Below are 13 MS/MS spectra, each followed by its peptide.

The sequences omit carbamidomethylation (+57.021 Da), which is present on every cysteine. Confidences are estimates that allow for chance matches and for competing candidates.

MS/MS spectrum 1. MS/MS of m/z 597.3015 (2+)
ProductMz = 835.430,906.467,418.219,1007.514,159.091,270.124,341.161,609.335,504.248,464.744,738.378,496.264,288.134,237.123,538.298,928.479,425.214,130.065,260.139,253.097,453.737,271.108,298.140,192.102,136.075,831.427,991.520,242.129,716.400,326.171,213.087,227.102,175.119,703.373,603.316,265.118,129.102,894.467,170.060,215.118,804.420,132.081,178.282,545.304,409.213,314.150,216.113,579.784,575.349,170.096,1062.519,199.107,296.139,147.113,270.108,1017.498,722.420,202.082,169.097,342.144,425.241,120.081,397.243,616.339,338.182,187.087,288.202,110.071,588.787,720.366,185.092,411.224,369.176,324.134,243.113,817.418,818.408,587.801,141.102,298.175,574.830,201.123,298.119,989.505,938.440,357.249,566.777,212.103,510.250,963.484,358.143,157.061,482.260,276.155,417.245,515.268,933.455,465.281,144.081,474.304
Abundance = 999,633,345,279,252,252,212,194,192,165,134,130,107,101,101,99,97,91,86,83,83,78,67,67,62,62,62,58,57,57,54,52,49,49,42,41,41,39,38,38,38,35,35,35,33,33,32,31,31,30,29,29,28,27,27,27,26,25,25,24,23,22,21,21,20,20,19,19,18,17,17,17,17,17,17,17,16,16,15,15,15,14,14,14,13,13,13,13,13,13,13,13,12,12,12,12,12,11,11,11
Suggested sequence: WTAPEAISYR, probability 99%
Modifications: none; Taxon: Homo sapiens; Residues whose order the peaks leave open: none
Labelled peaks: [(136.075, "immonium Y"), (141.102, "AP-CO internal"), (159.091, "immonium W"), (169.097, "AP internal"), (175.119, "y1"), (199.107, "PE-CO internal"), (201.123, "IS internal"), (227.102, "PE internal"), (260.139, "a2"), (270.124, "b2-H2O"), (288.134, "b2"), (298.140, "APE internal"), (338.182, "y2"), (341.161, "b3-H2O"), (369.176, "APEA internal"), (409.213, "y7-H2O^2+"), (411.224, "PEAI internal"), (418.219, "y7^2+"), (425.214, "y3"), (453.737, "y8^2+"), (538.298, "y4"), (588.787, "p-NH3^2+"), (609.335, "y5"), (720.366, "y6-H2O"), (738.378, "y6"), (817.418, "y7-H2O"), (818.408, "y7-NH3"), (835.430, "y7"), (906.467, "y8"), (989.505, "y9-H2O"), (1007.514, "y9")]

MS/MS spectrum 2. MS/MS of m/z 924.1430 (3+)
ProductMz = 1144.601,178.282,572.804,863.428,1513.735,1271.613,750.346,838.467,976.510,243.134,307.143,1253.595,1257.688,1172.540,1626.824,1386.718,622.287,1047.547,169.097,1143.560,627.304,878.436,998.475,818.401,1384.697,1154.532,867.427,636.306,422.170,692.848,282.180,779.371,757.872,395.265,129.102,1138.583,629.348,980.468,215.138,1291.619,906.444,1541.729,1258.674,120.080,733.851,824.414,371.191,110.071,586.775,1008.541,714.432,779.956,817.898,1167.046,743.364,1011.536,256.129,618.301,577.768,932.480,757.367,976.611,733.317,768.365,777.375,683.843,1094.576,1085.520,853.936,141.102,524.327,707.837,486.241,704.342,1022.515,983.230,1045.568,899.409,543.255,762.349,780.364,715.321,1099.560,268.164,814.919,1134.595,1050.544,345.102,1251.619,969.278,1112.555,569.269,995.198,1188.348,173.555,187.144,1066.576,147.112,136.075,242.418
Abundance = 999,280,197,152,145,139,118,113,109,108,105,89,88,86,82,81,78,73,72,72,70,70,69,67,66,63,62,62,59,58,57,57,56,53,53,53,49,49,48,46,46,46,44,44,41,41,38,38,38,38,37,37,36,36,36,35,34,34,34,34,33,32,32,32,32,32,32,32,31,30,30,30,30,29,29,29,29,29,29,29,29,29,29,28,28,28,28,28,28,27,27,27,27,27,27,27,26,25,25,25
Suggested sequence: SSPVPHYMVSSVLELPALLQSIDCK, probability 99%
Modifications: only the fixed ones; Taxon: Homo sapiens; Residues whose order the peaks leave open: S1-V4, P5-Y7, S21-I22
Labelled peaks: [(110.071, "immonium H"), (129.102, "y1-H2O"), (136.075, "immonium Y"), (141.102, "PA-CO internal"), (147.112, "y1"), (169.097, "PA internal"), (215.138, "LE-CO internal"), (243.134, "LE internal"), (282.180, "LPA internal"), (307.143, "y2"), (371.191, "b4"), (395.265, "LPAL internal"), (422.170, "y3"), (543.255, "b10^2+"), (572.804, "y10^2+"), (577.768, "b11-H2O^2+"), (586.775, "b11^2+"), (622.287, "y5"), (627.304, "b12-H2O^2+"), (629.348, "y11^2+"), (636.306, "b12^2+"), (683.843, "b13-H2O^2+"), (692.848, "b13^2+"), (715.321, "PHYMVS internal"), (733.317, "y6-NH3"), (750.346, "y6"), (757.367, "b14^2+"), (757.872, "b14^2+ isotope"), (768.365, "b7"), (863.428, "y7"), (899.409, "b8"), (976.510, "y8"), (980.468, "b9-H2O"), (998.475, "b9"), (1047.547, "y9"), (1085.520, "b10"), (1144.601, "y10"), (1154.532, "b11-H2O"), (1172.540, "b11"), (1253.595, "b12-H2O"), (1257.688, "y11"), (1271.613, "b12"), (1384.697, "b13"), (1386.718, "y12"), (1513.735, "b14"), (1626.824, "b15")]

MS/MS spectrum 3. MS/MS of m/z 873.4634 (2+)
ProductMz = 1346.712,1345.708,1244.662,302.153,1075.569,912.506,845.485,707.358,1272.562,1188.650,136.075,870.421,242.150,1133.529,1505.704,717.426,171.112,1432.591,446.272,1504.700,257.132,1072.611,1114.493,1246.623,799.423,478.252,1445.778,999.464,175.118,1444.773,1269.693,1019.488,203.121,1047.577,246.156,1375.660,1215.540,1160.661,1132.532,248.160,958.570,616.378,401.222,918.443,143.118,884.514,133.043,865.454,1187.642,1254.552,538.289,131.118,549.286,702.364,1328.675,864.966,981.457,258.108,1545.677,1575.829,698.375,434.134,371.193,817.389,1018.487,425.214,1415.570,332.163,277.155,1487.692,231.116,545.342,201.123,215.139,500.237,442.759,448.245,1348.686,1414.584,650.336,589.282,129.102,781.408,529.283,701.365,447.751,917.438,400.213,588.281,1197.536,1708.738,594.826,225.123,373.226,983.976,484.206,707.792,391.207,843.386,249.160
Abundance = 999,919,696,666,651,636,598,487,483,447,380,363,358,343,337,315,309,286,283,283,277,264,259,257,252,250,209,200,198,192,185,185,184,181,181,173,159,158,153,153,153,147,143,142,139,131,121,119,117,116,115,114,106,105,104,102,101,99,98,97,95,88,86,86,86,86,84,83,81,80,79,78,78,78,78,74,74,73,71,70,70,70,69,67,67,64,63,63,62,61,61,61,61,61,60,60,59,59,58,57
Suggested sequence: AVMVTGDNLQTAVTVAR, probability 99%
Modifications: none; Taxon: Homo sapiens; Residues whose order the peaks leave open: A1-V2, T14-V15
Labelled peaks: [(143.118, "a2"), (171.112, "b2"), (175.118, "y1"), (246.156, "y2"), (302.153, "b3"), (332.163, "MVT internal"), (373.226, "a4"), (401.222, "b4"), (446.272, "y4"), (545.342, "y5"), (616.378, "y6"), (717.426, "y7"), (845.485, "y8"), (958.570, "y9"), (1072.611, "y10"), (1187.642, "y11"), (1244.662, "y12"), (1328.675, "y13-NH3"), (1345.708, "y13"), (1346.712, "y13 isotope"), (1444.773, "y14"), (1445.778, "y14 isotope"), (1575.829, "y15")]

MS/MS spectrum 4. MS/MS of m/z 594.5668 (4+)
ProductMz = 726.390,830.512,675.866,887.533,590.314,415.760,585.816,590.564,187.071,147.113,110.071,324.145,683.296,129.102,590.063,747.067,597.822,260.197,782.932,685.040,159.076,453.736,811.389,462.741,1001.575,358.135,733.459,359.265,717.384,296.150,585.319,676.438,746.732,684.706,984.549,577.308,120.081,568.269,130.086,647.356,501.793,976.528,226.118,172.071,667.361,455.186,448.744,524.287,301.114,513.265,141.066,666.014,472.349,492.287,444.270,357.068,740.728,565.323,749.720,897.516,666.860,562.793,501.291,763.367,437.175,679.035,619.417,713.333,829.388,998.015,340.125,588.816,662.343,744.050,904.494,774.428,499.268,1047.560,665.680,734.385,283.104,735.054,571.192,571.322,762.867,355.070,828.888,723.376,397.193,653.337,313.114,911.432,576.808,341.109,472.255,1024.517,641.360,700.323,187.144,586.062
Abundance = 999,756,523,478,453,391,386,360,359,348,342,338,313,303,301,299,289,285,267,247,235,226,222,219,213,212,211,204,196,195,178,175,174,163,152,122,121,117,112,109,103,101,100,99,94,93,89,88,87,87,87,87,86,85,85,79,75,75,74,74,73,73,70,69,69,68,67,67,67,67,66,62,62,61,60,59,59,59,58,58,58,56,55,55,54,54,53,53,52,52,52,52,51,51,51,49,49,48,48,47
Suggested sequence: HWMLDKLTGVFAPRPSTGPHK, probability 99%
Modifications: none; Residues whose order the peaks leave open: P13-R14, P15-G18, P19-H20
Labelled peaks: [(110.071, "immonium H"), (120.081, "immonium F"), (129.102, "y1-H2O"), (130.086, "y1-NH3"), (141.066, "TG-H2O internal"), (147.113, "y1"), (159.076, "TG internal"), (296.150, "a2"), (324.145, "b2"), (397.193, "b6-H2O^2+"), (437.175, "b3-H2O"), (453.736, "b7-H2O^2+"), (455.186, "b3"), (462.741, "b7^2+"), (513.265, "b8^2+"), (524.287, "y10^2+"), (568.269, "b4"), (588.816, "y11-H2O^2+"), (590.063, "p-H2O^4+"), (590.314, "p-NH3^4+"), (590.564, "p-NH3^4+ isotope"), (597.822, "y11^2+"), (647.356, "y12^2+"), (665.680, "b18^3+"), (666.014, "b18^3+ isotope"), (666.860, "y13-H2O^2+"), (667.361, "y13-H2O^2+ isotope"), (675.866, "y13^2+"), (683.296, "b5"), (684.706, "y19^3+"), (685.040, "y19^3+ isotope"), (717.384, "y14-H2O^2+"), (723.376, "y7"), (726.390, "y14^2+"), (746.732, "y20^3+"), (747.067, "y20^3+ isotope"), (782.932, "y15^2+"), (811.389, "b6"), (904.494, "y17^2+"), (976.528, "y9"), (998.015, "b18^2+"), (1047.560, "y10")]

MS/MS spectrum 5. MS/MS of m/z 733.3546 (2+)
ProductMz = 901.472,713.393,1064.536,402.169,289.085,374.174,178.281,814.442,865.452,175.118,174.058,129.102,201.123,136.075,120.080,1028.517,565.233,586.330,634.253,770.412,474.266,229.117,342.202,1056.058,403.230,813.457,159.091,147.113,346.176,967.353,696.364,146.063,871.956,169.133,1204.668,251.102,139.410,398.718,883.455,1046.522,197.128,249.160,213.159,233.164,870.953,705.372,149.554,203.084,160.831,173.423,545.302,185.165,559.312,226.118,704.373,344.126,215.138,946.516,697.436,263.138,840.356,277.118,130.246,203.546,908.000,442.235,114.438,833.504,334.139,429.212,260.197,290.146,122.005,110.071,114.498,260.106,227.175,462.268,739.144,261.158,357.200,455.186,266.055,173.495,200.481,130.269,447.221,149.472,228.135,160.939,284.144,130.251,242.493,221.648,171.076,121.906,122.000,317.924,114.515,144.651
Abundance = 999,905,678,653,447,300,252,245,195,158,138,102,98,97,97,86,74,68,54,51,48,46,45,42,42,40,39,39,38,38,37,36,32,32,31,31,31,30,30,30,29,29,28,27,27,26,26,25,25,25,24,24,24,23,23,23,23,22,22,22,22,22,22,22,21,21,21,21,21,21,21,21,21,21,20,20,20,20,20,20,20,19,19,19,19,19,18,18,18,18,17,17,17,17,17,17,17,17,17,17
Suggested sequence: (ac)-MDLYSTPAAALDR, probability 99%
Modifications: acetylation on the N-terminus; Taxon: Homo sapiens; Residues whose order the peaks leave open: P7-A8
Labelled peaks: [(136.075, "immonium Y"), (146.063, "a1"), (174.058, "b1"), (175.118, "y1"), (201.123, "DL-CO internal"), (229.117, "DL internal"), (251.102, "YS internal"), (289.085, "b2"), (290.146, "y2"), (357.200, "y7^2+"), (374.174, "a3"), (398.718, "y8-H2O^2+"), (402.169, "b3"), (403.230, "y3"), (442.235, "y9-H2O^2+"), (474.266, "y4"), (545.302, "y5"), (565.233, "b4"), (634.253, "b5-H2O"), (696.364, "y7-NH3"), (713.393, "y7"), (814.442, "y8"), (883.455, "y9-H2O"), (901.472, "y9"), (1046.522, "y10-H2O"), (1064.536, "y10")]

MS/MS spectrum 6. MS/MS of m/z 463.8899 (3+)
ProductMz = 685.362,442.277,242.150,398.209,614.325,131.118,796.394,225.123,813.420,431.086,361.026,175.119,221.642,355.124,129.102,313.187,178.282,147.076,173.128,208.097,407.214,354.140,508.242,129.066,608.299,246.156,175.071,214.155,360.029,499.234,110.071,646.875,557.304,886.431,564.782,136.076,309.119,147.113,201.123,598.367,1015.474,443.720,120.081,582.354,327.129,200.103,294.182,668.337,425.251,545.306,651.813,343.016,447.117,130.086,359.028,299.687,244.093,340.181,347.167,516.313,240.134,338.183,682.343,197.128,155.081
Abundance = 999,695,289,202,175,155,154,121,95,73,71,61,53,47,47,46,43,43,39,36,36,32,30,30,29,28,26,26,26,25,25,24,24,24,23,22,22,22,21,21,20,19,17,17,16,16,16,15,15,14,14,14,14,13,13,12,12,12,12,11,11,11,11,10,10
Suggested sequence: SSSLEGFHNHFK, probability 90%
Modifications: none; Taxon: Homo sapiens; Residues whose order the peaks leave open: G6-F7, H8-H10
Labelled peaks: [(110.071, "immonium H"), (120.081, "immonium F"), (129.102, "y1-H2O"), (130.086, "y1-NH3"), (147.076, "a2"), (147.113, "y1"), (175.071, "b2"), (244.093, "b3-H2O"), (294.182, "y2"), (443.720, "y7^2+"), (499.234, "y8-H2O^2+"), (508.242, "y8^2+"), (564.782, "y9^2+"), (608.299, "y10^2+"), (651.813, "y11^2+"), (682.343, "y5"), (886.431, "y7"), (1015.474, "y8")]

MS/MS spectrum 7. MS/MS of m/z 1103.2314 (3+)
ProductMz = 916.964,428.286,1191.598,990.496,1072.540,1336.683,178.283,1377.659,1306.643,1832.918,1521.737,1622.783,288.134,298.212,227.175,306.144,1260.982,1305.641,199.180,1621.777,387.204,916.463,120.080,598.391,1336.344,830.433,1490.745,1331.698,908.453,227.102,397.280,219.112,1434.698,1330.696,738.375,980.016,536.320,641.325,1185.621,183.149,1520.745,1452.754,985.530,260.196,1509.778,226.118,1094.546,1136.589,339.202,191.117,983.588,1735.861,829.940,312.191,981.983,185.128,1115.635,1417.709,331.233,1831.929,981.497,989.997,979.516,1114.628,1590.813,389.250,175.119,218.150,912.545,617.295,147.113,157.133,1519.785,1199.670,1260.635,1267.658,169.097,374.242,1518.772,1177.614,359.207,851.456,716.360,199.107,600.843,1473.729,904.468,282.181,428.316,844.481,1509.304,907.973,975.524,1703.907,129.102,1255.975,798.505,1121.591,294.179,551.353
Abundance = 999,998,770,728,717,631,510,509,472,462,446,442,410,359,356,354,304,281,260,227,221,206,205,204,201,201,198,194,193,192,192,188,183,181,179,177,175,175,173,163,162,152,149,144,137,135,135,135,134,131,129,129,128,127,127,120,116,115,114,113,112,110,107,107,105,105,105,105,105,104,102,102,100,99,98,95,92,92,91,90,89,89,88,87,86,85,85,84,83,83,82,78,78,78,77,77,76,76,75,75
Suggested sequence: AILVVFANKQDMEQAMTSSEMANSLGLPALK, probability 99%
Modifications: none; Taxon: Homo sapiens; Residues whose order the peaks leave open: A1-I2, V5-D11, M12-M16, T17-E20, S24-L25, G26-L27
Labelled peaks: [(120.080, "immonium F"), (129.102, "y1-H2O"), (147.113, "y1"), (157.133, "a2"), (185.128, "b2"), (260.196, "y2"), (298.212, "b3"), (331.233, "y3"), (397.280, "b4"), (428.286, "y4"), (598.391, "y6"), (798.505, "y8"), (912.545, "y9"), (983.588, "y10"), (1114.628, "y11"), (1115.635, "y11 isotope"), (1199.670, "b11"), (1518.772, "y15"), (1519.785, "y15 isotope")]

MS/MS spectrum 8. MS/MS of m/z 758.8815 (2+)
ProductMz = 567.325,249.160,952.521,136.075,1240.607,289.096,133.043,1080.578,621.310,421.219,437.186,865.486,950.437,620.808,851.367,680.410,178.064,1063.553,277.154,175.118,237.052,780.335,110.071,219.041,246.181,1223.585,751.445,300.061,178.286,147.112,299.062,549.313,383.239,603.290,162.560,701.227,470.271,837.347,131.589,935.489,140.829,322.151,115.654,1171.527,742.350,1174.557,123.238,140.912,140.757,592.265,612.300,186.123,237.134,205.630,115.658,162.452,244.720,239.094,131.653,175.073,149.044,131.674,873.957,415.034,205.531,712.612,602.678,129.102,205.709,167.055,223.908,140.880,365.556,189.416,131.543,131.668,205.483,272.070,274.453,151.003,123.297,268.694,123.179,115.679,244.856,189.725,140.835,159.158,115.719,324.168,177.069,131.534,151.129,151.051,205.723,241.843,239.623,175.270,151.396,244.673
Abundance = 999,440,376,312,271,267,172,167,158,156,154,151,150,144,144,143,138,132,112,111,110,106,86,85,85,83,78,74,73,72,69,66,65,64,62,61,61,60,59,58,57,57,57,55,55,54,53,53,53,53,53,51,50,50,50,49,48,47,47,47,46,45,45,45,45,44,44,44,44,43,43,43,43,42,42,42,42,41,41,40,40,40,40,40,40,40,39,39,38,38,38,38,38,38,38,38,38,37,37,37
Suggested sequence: YLCQSNALPSHVK, probability 99%
Modifications: only the fixed ones; Taxon: Homo sapiens; Residues whose order the peaks leave open: Y1-L2
Labelled peaks: [(110.071, "immonium H"), (129.102, "y1-H2O"), (133.043, "immonium C(cam)"), (136.075, "immonium Y"), (147.112, "y1"), (237.134, "HV internal"), (246.181, "y2"), (249.160, "a2"), (277.154, "b2"), (289.096, "CQ internal"), (322.151, "PSH internal"), (324.168, "SHV internal"), (383.239, "y3"), (421.219, "PSHV internal"), (437.186, "b3"), (470.271, "y4"), (549.313, "y5-H2O"), (567.325, "y5"), (612.300, "y11-NH3^2+"), (620.808, "y11^2+"), (621.310, "y11^2+ isotope"), (680.410, "y6"), (751.445, "y7"), (837.347, "b7"), (865.486, "y8"), (935.489, "y9-NH3"), (950.437, "b8"), (952.521, "y9"), (1063.553, "y10-NH3"), (1080.578, "y10"), (1223.585, "y11-NH3"), (1240.607, "y11")]

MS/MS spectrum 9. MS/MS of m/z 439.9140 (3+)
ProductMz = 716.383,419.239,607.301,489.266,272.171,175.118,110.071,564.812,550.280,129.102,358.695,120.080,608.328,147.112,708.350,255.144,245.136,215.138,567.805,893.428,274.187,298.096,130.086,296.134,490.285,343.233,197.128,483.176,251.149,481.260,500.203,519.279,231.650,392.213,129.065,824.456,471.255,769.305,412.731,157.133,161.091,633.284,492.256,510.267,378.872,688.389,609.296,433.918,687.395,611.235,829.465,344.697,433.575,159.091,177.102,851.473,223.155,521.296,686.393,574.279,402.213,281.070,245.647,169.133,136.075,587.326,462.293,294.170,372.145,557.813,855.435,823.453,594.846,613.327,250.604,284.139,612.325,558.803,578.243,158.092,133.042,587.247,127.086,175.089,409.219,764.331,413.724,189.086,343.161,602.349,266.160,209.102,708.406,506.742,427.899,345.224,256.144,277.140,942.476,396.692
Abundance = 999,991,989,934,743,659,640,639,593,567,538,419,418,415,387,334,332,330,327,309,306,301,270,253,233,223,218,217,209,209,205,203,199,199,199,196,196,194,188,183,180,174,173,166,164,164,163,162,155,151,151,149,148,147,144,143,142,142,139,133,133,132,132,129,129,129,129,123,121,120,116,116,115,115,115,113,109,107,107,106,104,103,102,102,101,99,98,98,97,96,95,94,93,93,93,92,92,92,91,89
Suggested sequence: HRPVPEIPGSTK, probability 99%
Modifications: none; Taxon: Homo sapiens; Residues whose order the peaks leave open: H1-V4, P5-E6, G9-T11
Labelled peaks: [(110.071, "immonium H"), (129.102, "y1-H2O"), (130.086, "y1-NH3"), (147.112, "y1"), (245.136, "y5^2+"), (245.647, "b4^2+"), (277.140, "b2-NH3"), (343.161, "PGST internal"), (358.695, "b6^2+"), (392.213, "y4"), (462.293, "a4"), (471.255, "y5-H2O"), (489.266, "y5"), (490.285, "b4"), (602.349, "y6"), (688.389, "a6"), (716.383, "b6"), (829.465, "b7")]

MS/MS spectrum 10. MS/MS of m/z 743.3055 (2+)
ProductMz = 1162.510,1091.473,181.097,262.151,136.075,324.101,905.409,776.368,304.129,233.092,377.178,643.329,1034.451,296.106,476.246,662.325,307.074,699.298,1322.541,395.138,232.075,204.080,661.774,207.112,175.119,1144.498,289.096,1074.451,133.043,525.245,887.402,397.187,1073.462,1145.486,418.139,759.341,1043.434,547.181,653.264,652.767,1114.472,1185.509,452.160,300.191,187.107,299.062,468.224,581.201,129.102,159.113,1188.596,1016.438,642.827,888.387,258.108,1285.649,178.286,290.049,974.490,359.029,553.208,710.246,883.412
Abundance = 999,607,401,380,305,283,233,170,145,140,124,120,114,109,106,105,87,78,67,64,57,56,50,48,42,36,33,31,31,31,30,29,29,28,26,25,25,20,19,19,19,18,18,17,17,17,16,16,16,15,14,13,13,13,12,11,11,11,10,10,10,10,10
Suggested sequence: YCAGEENWVDSR, probability 99%
Modifications: only the fixed ones; Taxon: Homo sapiens; Residues whose order the peaks leave open: none
Labelled peaks: [(133.043, "immonium C(cam)"), (136.075, "immonium Y"), (175.119, "y1"), (204.080, "CA-CO internal"), (232.075, "CA internal"), (258.108, "AGE internal"), (262.151, "y2"), (289.096, "CAG internal"), (296.106, "a2"), (324.101, "b2"), (377.178, "y3"), (395.138, "b3"), (418.139, "CAGE internal"), (452.160, "b4"), (476.246, "y4"), (553.208, "a5"), (581.201, "b5"), (652.767, "y11-H2O^2+"), (653.264, "y11-NH3^2+"), (661.774, "y11^2+"), (662.325, "y5"), (710.246, "b6"), (759.341, "y6-NH3"), (776.368, "y6"), (887.402, "y7-H2O"), (888.387, "y7-NH3"), (905.409, "y7"), (1016.438, "y8-H2O"), (1034.451, "y8"), (1073.462, "y9-H2O"), (1074.451, "y9-NH3"), (1091.473, "y9"), (1144.498, "y10-H2O"), (1145.486, "y10-NH3"), (1162.510, "y10"), (1322.541, "y11")]

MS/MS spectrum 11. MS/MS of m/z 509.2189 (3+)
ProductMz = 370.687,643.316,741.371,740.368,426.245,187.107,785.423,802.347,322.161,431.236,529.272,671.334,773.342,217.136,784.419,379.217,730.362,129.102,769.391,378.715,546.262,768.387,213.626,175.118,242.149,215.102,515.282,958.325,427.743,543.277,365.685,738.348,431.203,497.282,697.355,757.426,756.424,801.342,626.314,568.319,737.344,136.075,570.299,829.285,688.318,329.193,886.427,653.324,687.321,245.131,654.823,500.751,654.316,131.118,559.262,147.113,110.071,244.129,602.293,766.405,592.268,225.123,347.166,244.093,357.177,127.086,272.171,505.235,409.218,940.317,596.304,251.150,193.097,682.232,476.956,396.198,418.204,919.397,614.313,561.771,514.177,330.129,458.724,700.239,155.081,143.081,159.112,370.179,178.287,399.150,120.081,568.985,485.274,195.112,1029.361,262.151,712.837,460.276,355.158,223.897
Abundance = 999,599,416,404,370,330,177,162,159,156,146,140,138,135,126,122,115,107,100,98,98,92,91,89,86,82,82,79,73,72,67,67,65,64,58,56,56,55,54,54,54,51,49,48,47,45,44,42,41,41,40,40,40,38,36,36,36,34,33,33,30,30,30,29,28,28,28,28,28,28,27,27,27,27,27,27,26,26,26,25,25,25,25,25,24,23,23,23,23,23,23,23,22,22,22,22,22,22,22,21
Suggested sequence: GPDEDGEEEAAPGPR, probability 90%
Modifications: none; Taxon: Homo sapiens; Residues whose order the peaks leave open: G1-P2, D3-E4, G6-E7
Labelled peaks: [(127.086, "a2"), (155.081, "b2"), (175.118, "y1"), (213.626, "y4^2+"), (272.171, "y2"), (329.193, "y3"), (399.150, "b4"), (409.218, "y4-NH3"), (426.245, "y4"), (497.282, "y5"), (514.177, "b5"), (568.319, "y6"), (682.232, "b7-H2O"), (697.355, "y7"), (700.239, "b7"), (829.285, "b8"), (940.317, "b9-H2O"), (958.325, "b9"), (1029.361, "b10")]

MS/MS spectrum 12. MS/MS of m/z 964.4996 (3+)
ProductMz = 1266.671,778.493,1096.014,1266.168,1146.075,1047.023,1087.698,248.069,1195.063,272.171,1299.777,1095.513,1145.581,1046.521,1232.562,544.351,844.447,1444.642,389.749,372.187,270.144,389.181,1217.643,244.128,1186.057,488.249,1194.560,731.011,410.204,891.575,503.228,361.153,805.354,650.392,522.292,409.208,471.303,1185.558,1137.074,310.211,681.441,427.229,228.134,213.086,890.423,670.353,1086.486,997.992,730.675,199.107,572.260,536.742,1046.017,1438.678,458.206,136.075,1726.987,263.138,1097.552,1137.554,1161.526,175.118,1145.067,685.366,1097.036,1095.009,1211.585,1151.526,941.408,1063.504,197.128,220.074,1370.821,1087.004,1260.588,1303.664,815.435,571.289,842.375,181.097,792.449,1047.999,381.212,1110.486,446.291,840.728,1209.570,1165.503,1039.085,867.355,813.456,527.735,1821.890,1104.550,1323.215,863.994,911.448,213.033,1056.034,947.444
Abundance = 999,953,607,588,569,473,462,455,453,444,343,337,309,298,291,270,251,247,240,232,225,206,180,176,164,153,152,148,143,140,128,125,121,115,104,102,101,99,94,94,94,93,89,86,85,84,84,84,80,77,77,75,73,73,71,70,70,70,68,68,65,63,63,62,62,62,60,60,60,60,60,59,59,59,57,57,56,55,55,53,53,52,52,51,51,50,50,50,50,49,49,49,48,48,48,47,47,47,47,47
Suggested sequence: SCLPPTCFTTPSTAAPDPVLPPLPAKR, probability 90%
Modifications: only the fixed ones; Taxon: Homo sapiens; Residues whose order the peaks leave open: S1-C2, P5-T10, P11-A14, P16-D17, P18-V19, P22-L23, P24-K26
Labelled peaks: [(175.118, "y1"), (220.074, "a2"), (244.128, "TAA internal"), (248.069, "b2"), (310.211, "PVL internal"), (361.153, "b3"), (389.749, "y7^2+"), (409.208, "PDPV internal"), (446.291, "y8^2+"), (458.206, "b4"), (471.303, "y4"), (522.292, "PDPVL internal"), (544.351, "y10^2+"), (650.392, "y12^2+"), (681.441, "y6"), (778.493, "y7"), (844.447, "y24^3+"), (863.994, "y17^2+"), (891.575, "y8"), (1087.698, "y10"), (1165.503, "b10"), (1217.643, "y23^2+"), (1266.168, "y24^2+"), (1266.671, "y24^2+ isotope"), (1299.777, "y12"), (1370.821, "y13"), (1726.987, "y17")]

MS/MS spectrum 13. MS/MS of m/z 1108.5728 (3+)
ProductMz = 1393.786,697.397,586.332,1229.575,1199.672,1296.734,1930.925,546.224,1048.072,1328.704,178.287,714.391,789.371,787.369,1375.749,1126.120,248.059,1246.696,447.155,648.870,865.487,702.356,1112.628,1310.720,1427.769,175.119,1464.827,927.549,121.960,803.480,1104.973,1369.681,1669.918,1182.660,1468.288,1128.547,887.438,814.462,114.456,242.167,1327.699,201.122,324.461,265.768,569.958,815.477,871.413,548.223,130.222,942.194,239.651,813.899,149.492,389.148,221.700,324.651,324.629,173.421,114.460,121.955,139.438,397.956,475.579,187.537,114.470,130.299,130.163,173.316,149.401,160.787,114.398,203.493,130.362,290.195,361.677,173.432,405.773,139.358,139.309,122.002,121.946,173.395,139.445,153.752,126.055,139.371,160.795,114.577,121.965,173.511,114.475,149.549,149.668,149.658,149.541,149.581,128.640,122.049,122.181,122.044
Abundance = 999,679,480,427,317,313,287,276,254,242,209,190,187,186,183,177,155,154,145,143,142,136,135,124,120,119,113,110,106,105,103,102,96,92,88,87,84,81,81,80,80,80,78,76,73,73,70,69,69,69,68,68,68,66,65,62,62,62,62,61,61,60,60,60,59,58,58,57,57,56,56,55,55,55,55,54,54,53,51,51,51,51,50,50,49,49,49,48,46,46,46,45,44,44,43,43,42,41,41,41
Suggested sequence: EVCWEQQLRPGGPGPPAAPPPALDALSPFLR, probability 90%
Modifications: only the fixed ones; Taxon: Homo sapiens; Residues whose order the peaks leave open: E1-C3, W4-E5, P10-G14, P15-A17, P21-D24, A25-L30
Labelled peaks: [(175.119, "y1"), (201.122, "a2"), (389.148, "b3"), (648.870, "y12^2+"), (697.397, "y13^2+"), (789.371, "b14-NH3^2+"), (803.480, "y7"), (865.487, "y17^2+"), (1048.072, "y22^2+"), (1126.120, "y23^2+"), (1182.660, "y24^2+"), (1199.672, "y11"), (1229.575, "b9"), (1246.696, "y25^2+"), (1296.734, "y12"), (1310.720, "y26^2+"), (1393.786, "y13"), (1464.827, "y14"), (1468.288, "y28^2+"), (1930.925, "b18")]

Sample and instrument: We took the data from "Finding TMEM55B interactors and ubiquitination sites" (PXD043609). In terms of species, the sample is from Homo sapiens. Experimental condition: strain: U2OS; material: cells; genotype: overexpression of TMEM55B-GFP; extract: GFP immunoprecipitation, gel bands. Proteolysis was carried out with trypsin. Which instrument and fragmentation? Orbitrap Fusion Lumos and HCD.